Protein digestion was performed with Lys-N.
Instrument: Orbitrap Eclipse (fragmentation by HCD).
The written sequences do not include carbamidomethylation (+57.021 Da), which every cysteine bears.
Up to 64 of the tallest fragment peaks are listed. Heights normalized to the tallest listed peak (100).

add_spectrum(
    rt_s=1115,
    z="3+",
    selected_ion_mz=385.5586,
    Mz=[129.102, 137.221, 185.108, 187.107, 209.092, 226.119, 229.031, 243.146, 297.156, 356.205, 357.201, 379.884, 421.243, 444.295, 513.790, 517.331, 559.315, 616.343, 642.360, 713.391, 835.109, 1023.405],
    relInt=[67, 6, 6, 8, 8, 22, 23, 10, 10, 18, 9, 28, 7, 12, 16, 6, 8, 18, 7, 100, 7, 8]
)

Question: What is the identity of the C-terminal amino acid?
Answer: Alanine (A).

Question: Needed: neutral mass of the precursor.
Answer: Mass (neutral) 1153.654 Da, computed as (m/z − 1.00728) × 3.

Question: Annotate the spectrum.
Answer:
| m/z | ion |
|---|---|
| 243.146 | int. NK |
| 297.156 | b3-NH3 |
| 357.201 | y7 2+ |
| 379.884 | precursor-NH3 3+ |
| 421.243 | y8 2+ |
| 444.295 | y4 |
| 513.790 | y10 2+ |
| 559.315 | y5 |
| 616.343 | y6 |
| 713.391 | y7 |

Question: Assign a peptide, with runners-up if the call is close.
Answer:
1. KANKPGDVVRA | 0.98

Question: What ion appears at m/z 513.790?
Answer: The peak at m/z 513.790 comes from y10 2+, that is, the last 10 residues (ANKPGDVVRA), charge 2+.

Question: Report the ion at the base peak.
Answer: mz=713.391; ion=y7; description=the last 7 residues (PGDVVRA), charge 1+